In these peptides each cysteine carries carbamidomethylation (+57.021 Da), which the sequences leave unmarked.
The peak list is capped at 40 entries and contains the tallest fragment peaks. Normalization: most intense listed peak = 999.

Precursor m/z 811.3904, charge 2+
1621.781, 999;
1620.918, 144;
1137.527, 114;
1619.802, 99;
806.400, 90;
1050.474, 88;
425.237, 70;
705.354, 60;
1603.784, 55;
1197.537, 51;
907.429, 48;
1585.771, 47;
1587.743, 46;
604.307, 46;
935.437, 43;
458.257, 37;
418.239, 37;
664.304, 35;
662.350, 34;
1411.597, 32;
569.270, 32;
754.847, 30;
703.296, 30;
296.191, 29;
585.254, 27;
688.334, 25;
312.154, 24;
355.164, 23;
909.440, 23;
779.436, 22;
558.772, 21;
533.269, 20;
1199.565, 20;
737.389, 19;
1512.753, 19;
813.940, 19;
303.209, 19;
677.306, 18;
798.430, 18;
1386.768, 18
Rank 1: [Delta:H(2)C(2)]-LGVEFDETTADDRK - low, 55%
Neutral mass: 1620.766 Da
Interpreted peaks: 806.400 = y7, 1050.474 = y9, 425.237 = b4, 705.354 = y6, 1197.537 = y10, 604.307 = y5, 935.437 = y8, 418.239 = y3, 296.191 = b3, 688.334 = y6-NH3, 533.269 = y4, 303.209 = y2

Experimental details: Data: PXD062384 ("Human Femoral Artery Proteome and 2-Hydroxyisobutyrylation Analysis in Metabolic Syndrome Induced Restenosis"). The sample was sourced from Homo sapiens. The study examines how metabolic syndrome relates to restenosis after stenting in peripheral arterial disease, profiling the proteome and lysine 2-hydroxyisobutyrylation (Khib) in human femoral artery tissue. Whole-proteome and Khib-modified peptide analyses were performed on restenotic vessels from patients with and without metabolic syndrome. Protein digestion was performed with trypsin. Instrument | timsTOF Pro. Note that fragments of known charge are reported as if singly charged.